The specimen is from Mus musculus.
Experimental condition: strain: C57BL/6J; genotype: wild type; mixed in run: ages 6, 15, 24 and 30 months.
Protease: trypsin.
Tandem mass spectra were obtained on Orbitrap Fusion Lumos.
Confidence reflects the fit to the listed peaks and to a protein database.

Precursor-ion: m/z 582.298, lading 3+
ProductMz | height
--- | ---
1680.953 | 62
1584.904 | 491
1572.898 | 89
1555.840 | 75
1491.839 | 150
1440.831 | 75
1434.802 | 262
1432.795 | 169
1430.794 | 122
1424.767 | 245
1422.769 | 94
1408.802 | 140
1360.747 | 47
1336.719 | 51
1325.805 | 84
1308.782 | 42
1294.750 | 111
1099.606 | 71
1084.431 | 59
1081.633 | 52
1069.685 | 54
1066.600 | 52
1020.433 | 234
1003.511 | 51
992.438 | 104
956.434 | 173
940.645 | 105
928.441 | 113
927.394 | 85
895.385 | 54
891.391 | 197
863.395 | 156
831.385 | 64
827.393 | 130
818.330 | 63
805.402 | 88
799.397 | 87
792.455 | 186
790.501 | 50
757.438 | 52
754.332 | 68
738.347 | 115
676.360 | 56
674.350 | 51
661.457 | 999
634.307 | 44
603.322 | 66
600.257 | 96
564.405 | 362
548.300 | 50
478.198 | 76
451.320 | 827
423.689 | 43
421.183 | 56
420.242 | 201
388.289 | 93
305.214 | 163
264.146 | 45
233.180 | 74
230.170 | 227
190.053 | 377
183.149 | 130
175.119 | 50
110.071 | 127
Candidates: {"[Acetyl]-M[Oxidation]M[Oxidation]NGRPGHEPLK[TMTpro]": 0.99}
Modifications: acetylation on the N-terminus, oxidation on M1, oxidation on M2 and a TMTpro tag on K12
Elemental formula: C67[13C]7H122N20[15N]2O22S2
Share of listed intensity explained: 48%
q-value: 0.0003
Organism: Mus musculus
Observed mass: 1743.872 Da
Annotated peaks:
451.320	y1
564.405	y2
661.457	y3
790.501	y4
1081.633	y7
1294.750	y9
1408.802	y10
1555.840	y11
190.053	b1
818.330	b7
478.198	b8(2+)
1084.431	b9
1491.839	y11-CH4SO
600.257	b5-CH4SO
754.332	b7-CH4SO
891.391	b8-CH4SO
1020.433	b9-CH4SO
421.183	int(PGHE)
110.071	Imm-H
305.214	intact tag